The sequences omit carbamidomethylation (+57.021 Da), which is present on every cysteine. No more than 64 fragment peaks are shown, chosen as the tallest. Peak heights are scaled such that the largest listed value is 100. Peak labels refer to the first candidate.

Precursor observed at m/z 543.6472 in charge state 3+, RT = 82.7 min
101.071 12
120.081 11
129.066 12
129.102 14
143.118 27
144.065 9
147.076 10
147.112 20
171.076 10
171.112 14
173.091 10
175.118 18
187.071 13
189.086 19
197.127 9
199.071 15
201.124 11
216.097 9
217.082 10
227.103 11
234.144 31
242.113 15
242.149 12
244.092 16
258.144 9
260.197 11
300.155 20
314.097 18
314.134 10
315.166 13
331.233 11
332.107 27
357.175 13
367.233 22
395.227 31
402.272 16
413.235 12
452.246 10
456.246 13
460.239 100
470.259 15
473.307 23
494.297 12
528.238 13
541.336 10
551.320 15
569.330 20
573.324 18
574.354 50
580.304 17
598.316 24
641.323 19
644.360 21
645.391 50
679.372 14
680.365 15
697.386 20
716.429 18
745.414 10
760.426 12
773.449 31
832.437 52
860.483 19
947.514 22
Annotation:
147.112 y1
260.197 y2
331.233 y3
402.272 y4
473.307 y5
574.354 y6
645.391 y7
716.429 y8
773.449 y9
860.483 y10
947.514 y11
187.071 b2
300.155 b3
413.235 b4
569.330 b6
129.102 y1-H2O
395.227 b4-H2O
494.297 b5-H2O
551.320 b6-H2O
541.336 a6
216.097 internal SGA
258.144 internal GIS
315.166 internal AATA
Top candidate: EGLLVGISSGAATAAAIK (99%)
Calculated mass: 1627.9145 Da | Cleavages seen: 15 of 17 | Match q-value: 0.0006 | From protein: Cysteine synthase (AXG93_4510s1100, A0A176WGR1) | Protein positions: 444-461 | Order not shown by the fragments: E1-G2, V5-G6

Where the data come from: The sample material stems from Marchantia polymorpha. Conditions of this sample: run type: fraction series; material: thallus with rhizoids; pooled conditions: Tak-1, Tak-2, Mpfer-1, Mpmri-1; extract: strong cation exchange fractionation; fraction: SCX fraction 5. The peptides come from proteins digested with trypsin. The mass spectrometer used was Q Exactive Plus, with HCD as the fragmentation method.